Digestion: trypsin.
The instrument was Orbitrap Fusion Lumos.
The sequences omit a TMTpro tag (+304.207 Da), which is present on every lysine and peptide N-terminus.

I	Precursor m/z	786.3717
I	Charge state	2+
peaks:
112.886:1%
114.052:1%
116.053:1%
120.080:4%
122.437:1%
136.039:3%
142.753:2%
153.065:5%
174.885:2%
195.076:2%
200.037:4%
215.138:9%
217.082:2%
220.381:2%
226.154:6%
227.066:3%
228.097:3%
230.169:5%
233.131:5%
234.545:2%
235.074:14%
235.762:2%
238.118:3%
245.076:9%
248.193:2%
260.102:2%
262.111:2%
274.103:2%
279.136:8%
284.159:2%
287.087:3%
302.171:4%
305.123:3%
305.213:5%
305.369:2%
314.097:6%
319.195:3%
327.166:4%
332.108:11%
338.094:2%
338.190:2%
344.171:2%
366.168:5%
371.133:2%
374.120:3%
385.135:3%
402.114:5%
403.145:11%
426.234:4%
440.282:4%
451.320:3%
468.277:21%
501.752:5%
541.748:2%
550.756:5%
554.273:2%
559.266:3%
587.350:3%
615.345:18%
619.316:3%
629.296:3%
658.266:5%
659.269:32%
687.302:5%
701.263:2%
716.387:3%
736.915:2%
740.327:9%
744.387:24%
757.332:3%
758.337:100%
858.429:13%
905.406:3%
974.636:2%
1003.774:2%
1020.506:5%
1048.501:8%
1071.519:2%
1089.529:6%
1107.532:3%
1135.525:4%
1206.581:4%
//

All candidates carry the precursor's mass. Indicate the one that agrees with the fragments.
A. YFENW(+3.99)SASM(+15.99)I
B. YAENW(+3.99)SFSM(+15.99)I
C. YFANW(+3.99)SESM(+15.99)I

Choose A, YFENW(+3.99)SASM(+15.99)I. Count the b and y ions that match: 9 for A, 4 for B and 5 for C.

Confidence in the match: very likely
Annotated peaks: 120.080 is imm(F) | 215.138 is y2-CH4SO | 279.136 is y2 | 302.171 is y3-CH4SO | 305.213 is tag ion | 366.168 is y3 | 440.282 is a1 | 468.277 is b1 | 587.350 is a2 | 615.345 is b2 | 716.387 is a3 | 744.387 is b3 | 858.429 is b4 | 1020.506 is a5 | 1048.501 is b5 | 1135.525 is b6 | 1206.581 is b7